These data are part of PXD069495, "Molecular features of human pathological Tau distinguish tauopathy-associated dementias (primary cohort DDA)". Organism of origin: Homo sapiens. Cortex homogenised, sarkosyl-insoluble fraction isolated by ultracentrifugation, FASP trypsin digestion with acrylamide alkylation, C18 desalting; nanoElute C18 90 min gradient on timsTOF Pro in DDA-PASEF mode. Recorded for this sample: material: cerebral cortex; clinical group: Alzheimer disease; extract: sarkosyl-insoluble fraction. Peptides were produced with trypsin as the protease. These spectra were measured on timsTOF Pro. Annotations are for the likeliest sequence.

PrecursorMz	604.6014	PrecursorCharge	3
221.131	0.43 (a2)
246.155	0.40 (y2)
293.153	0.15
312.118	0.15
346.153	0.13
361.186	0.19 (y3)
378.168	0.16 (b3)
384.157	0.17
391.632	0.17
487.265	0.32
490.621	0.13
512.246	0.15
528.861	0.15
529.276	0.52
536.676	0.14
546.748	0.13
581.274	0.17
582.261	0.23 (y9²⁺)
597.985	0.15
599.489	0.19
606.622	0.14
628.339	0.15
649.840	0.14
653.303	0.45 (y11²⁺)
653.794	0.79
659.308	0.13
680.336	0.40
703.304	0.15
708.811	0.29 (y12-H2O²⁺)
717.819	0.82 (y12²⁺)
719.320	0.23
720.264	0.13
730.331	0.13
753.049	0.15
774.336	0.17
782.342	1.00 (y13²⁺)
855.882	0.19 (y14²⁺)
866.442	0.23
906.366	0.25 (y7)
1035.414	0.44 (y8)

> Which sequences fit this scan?
1) TFEEAAKEC[Propionamide]ENQDAR - 99%

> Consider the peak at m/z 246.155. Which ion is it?
The ion y2 accounts for m/z 246.155: the last 2 residues (AR), charge 1+.

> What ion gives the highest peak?
What appears at m/z 782.342 is y13²⁺, namely the last 13 residues (EEAAKECENQDAR), charge 2+.